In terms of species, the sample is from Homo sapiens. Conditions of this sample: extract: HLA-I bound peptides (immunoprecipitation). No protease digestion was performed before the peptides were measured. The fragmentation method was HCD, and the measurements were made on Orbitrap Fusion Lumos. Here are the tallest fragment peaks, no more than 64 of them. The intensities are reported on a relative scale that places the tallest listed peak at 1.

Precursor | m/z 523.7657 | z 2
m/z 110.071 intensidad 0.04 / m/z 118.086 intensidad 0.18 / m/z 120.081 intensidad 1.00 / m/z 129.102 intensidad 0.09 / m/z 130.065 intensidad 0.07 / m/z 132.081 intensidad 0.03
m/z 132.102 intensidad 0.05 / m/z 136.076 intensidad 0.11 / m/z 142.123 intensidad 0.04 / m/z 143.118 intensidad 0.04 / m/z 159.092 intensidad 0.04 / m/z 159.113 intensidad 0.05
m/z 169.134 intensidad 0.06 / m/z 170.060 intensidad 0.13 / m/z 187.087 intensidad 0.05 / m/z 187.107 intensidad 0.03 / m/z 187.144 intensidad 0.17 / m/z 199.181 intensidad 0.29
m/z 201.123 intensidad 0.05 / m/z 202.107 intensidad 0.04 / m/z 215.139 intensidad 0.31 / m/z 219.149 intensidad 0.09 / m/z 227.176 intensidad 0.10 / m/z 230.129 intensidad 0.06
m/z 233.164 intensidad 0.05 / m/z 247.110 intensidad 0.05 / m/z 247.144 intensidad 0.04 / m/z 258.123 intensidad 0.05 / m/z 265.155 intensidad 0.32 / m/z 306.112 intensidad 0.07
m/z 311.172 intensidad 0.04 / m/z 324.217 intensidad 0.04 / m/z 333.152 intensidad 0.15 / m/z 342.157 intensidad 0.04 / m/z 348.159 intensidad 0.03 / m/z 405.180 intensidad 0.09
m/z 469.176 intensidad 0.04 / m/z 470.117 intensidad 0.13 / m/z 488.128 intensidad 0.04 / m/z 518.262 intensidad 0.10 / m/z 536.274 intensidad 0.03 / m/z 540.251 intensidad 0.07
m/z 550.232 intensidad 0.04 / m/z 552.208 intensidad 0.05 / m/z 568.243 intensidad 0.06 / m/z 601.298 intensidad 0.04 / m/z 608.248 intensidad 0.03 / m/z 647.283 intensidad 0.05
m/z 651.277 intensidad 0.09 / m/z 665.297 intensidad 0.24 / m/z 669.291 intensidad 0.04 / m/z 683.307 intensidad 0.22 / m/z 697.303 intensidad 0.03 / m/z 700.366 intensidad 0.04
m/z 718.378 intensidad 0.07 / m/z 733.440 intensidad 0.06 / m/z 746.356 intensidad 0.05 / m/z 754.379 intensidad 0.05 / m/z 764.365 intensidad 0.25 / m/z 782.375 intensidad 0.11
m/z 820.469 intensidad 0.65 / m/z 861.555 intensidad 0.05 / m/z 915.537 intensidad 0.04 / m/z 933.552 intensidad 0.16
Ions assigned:
118.09 → y1 +V
265.16 → y2 +F
215.14 → b2 +LT
536.27 → b5 +YGT
683.31 → b6 +M[Oxidation]
782.38 → b7 +V
247.14 → y2-H2O
518.26 → b5-H2O
665.30 → b6-H2O
718.38 → b7-CH4SO
764.37 → b7-H2O
187.14 → a2
754.38 → a7
247.11 → M[Oxidation]V internal
306.11 → GTM[Oxidation] internal
348.16 → TM[Oxidation]V internal
405.18 → GTM[Oxidation]V internal
469.18 → YGTM[Oxidation] internal
120.08 → imm F
136.08 → imm Y
Proposed sequence: LTYGTM[Oxidation]VFV (prob. 99%)
Formula: C49H75N9O14S; Calculated monoisotopic mass: 1045.5154 Da; Precursor mass error: +1.4 ppm; Explained intensity: 50%; Bond coverage: 5 of 8; Source protein: Peroxisomal acyl-coenzyme A oxidase 1 (ACOX1, Q15067); Protein's organism: Homo sapiens; Order taken from the database: L1-T2, Y3-T5